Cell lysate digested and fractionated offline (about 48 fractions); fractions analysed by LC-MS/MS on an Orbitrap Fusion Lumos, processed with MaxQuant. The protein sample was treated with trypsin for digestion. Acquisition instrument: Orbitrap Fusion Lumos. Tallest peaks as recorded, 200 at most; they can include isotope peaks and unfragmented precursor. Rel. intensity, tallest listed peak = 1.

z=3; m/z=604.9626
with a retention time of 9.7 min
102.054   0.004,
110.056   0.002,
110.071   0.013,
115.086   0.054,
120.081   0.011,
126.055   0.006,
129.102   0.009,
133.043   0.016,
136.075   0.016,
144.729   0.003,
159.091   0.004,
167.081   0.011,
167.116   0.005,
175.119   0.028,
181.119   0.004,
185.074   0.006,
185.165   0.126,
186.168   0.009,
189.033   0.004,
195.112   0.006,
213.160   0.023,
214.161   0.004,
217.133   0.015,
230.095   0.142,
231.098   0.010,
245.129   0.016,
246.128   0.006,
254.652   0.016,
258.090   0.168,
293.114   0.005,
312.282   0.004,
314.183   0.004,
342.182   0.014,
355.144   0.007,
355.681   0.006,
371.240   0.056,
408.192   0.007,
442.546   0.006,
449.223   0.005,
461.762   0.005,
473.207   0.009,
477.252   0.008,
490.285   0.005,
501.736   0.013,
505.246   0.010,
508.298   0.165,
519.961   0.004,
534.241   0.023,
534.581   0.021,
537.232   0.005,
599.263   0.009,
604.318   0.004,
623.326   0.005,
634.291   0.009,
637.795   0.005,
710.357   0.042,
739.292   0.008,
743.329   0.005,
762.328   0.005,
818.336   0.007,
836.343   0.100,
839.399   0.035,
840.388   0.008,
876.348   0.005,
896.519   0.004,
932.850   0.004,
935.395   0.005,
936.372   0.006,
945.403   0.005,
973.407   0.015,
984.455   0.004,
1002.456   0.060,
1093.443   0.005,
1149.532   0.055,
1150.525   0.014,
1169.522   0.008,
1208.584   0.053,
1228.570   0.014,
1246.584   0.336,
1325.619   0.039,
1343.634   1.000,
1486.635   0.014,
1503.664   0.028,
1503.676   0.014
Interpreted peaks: 102.05 imm E, 110.07 imm H, 120.08 imm F, 133.04 imm C(cam), 136.08 imm Y, 167.12 internal PP-CO, 175.12 y1, 185.17 a2, 186.17 a2 isotope, 195.11 internal PP, 213.16 b2, 214.16 b2 isotope, 217.13 internal PF-CO, 230.10 internal PC[Carbamidomethyl]-CO, 231.10 internal PC[Carbamidomethyl]-CO isotope, 245.13 internal PF, 254.65 y4++, 258.09 internal PC[Carbamidomethyl], 293.11 internal YE, 342.18 internal PPF, 355.14 internal PC[Carbamidomethyl]P, 355.68 y6++, 371.24 y3, 408.19 internal PFY, 490.29 y4-H2O, 501.74 y8++, 505.25 internal PPFY, 508.30 y4, 534.24 y13+++, 537.23 internal PFYE, 599.26 internal PC[Carbamidomethyl]PPF, 623.33 y5, 710.36 y6, 739.29 internal PFYESD, 743.33 y12-H2O++, 762.33 internal PC[Carbamidomethyl]PPFY, 839.40 y7, 984.46 y8-H2O, 1002.46 y8, 1149.53 y9, 1228.57 y10-H2O, 1246.58 y10, 1325.62 y11-H2O, 1343.63 y11, 1486.64 y12-NH3, 1503.66 y12
Candidate sequences:
1. VIPC[Carbamidomethyl]PPFYESDHPVR (0.99)
Mods: carbamidomethylation on C4
Molecular formula: C83H121N21O23S
Precursor mass error: -0.3 ppm
Bond coverage: 12 of 14
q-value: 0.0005
Observed mass: 1811.866 Da
Stretches of unproven order: V1-I2, P13-V14